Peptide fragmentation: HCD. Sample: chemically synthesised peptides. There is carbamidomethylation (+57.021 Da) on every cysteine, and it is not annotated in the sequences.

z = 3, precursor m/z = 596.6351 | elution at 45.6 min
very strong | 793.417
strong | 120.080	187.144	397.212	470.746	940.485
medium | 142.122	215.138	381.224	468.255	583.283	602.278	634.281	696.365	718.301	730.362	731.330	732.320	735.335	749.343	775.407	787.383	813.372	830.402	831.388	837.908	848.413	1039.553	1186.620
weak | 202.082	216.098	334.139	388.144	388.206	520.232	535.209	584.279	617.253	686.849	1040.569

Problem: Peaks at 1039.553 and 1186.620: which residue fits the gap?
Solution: The residue mass of phenylalanine (F) is 147.068, which matches the gap of 147.067.

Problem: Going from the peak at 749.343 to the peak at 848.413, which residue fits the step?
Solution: The interval measures 99.070 and matches valine (V), residue mass 99.068.

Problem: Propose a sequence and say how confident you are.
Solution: ITNSGEFVFPLDSPHK - 0.99

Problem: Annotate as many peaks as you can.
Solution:
y7 793.42
y7^2 397.21
immonium F 120.08
y8 940.49
y8^2 470.75
a2 187.14
b2 215.14
b8-17 831.39
y15^2 837.91
y14^2 787.38
b7 749.34
b8 848.41
y9 1039.55
y5 583.28
y6 696.37
y10 1186.62
b7-17 732.32
y4 468.26
b8-18 830.40
y3 381.22
b7-18 731.33
y13^2 730.36
b6 602.28
y7-18 775.41
int TN 216.10
y12^2 686.85
int NSGE 388.14
y7-18^2 388.21
int GEF 334.14
int NS 202.08

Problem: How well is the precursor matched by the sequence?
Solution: The theoretical m/z is 596.6369, which gives an error of -3.1 ppm.

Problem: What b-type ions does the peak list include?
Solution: b2, b6, b7 and b8.

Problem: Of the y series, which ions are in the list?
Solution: y3, y4, y5, y6, y7, y8, y9, y10, y12, y13, y14 and y15.